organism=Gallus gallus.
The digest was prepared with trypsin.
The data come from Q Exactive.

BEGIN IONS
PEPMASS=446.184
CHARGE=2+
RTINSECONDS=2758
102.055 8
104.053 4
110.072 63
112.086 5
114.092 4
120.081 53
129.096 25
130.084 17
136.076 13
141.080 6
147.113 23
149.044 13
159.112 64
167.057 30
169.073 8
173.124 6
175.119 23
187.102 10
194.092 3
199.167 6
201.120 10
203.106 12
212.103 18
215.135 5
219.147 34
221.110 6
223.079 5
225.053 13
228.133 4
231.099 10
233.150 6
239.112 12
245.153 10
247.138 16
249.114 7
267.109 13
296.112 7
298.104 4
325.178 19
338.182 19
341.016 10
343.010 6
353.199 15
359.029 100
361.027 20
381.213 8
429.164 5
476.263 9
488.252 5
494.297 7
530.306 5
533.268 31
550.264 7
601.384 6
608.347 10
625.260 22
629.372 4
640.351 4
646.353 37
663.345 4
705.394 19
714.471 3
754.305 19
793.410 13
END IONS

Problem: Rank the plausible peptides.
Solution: HEC[Methylthio]PFGR (confidence 0.95)

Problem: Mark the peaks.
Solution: {"110.072": "H immonium", "120.081": "F immonium", "175.119": "y1", "625.260": "y5", "754.305": "y6", "267.109": "b2", "239.112": "a2", "476.263": "y4", "102.055": "E immonium", "112.086": "R-17 immonium"}